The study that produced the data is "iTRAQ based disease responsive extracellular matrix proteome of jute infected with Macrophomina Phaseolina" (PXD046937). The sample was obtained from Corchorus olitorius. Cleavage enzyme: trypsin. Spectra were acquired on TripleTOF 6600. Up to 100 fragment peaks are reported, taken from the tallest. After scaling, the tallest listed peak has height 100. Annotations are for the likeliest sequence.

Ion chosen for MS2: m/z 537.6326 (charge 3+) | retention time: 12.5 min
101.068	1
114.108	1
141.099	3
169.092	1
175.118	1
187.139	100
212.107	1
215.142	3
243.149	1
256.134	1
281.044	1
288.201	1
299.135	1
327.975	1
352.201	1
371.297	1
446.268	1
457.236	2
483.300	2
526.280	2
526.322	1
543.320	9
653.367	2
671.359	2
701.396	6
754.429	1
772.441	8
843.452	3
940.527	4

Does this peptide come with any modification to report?
Negative.

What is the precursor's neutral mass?
It is 1609.876 Da, since (m/z − 1.00728) × 3 gives that value.

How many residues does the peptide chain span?
A total of 17 residues.

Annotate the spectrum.
175.12  y1
288.20  y2
446.27  y4
543.32  y5
701.40  y7
772.44  y8
843.45  y9
940.53  y10
215.14  b2
671.36  b7
526.28  y5-NH3
754.43  y8-H2O
653.37  b7-H2O
187.14  a2
141.10  int(PA-CO)
169.09  int(PA)

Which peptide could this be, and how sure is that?
TIIGATNPAASAPGTIR
Est. probability: 99%

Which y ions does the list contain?
y1, y2, y4, y5, y7, y8, y9 and y10.

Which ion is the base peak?
That peak, m/z 187.139, is a2: the first 2 residues (TI), charge 1+, minus CO.